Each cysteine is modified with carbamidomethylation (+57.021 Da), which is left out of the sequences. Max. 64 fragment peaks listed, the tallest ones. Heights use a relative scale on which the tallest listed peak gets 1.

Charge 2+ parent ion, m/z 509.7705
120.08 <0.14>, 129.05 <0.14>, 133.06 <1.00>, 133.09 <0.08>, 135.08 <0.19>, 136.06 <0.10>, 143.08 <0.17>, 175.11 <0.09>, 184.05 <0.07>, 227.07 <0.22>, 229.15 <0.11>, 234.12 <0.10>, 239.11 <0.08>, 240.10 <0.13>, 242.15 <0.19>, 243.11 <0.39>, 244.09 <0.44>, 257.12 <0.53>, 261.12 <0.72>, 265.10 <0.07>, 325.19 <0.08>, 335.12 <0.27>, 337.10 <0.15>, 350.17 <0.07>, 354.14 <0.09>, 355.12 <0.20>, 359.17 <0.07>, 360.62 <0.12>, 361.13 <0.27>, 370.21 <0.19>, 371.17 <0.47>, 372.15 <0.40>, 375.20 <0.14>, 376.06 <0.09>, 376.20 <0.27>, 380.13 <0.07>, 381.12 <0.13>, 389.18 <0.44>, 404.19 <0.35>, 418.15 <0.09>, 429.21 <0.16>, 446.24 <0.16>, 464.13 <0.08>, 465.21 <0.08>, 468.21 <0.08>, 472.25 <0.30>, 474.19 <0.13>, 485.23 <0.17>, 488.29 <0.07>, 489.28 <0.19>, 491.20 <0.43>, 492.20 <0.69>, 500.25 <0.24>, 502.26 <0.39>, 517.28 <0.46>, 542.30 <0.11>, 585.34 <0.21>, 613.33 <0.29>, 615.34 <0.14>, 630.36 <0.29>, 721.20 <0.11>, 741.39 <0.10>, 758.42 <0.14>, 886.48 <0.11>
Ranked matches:
- AANFLLQQN 0.99
Mods: none | Elemental formula: C45H71N13O14 | Mass error: +2.1 ppm | Cleavages seen: 7 of 8 | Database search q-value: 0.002 | Order taken from the database: none
Peak annotations:
mz,ion
133.06,y1
261.12,y2
257.12,b3
371.17,y3-H2O
517.28,b5
244.09,y2-NH3
389.18,y3
372.15,y3-NH3
243.11,y2-H2O
502.26,y4
404.19,b4
613.33,b6-NH3
630.36,b6
376.20,a4
500.25,b5-NH3
370.21,internal-LQQ
489.28,a5
242.15,internal-LQ
485.23,y4-NH3
143.08,b2
446.24,internal-ANFL
375.20,internal-NFL
120.08,imm(F)
758.42,b7
615.34,y5
240.10,b3-NH3
886.48,b8
741.39,b7-NH3
239.11,b3-H2O
488.29,internal-NFLL

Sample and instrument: Taxon: Homo sapiens. Sample details: strain: A375; material: melanoma cells; extract: MHC class I immunopeptides (mild acid elution); method: Orbitrap Astral, data dependent acquisition. No protease was used to prepare these peptides. Fragmentation was done with HCD.